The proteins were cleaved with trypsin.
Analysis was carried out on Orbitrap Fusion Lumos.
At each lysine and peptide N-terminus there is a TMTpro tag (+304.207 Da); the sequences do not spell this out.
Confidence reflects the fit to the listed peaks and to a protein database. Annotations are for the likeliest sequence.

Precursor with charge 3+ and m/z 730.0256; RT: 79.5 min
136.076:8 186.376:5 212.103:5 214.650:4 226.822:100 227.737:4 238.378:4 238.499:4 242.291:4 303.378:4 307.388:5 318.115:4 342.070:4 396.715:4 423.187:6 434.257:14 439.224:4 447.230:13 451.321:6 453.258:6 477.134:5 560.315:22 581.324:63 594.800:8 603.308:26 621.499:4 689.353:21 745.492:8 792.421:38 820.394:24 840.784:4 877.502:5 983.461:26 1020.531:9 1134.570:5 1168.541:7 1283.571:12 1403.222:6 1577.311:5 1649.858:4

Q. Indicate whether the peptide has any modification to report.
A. Yes, record deamidation on Q1.

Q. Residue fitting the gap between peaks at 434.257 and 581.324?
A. It works out to 147.067, which fits phenylalanine (F) (residue mass 147.068).

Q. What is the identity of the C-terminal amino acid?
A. R, that is, arginine.

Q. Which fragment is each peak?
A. Imm-Y at 136.076; internal PN at 212.103; b1 at 434.257; y4 at 447.230; y5 at 560.315; b2 at 581.324; y6 at 689.353; b4 at 792.421; y7 at 820.394; y8 at 983.461; b6 at 1020.531; b7 at 1134.570; y10 at 1168.541; y11 at 1283.571

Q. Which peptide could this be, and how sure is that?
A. Q(+0.98)FPNIDNAYMELGTNR (secure)

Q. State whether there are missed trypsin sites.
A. Zero.

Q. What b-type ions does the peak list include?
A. b1, b2, b4, b6 and b7.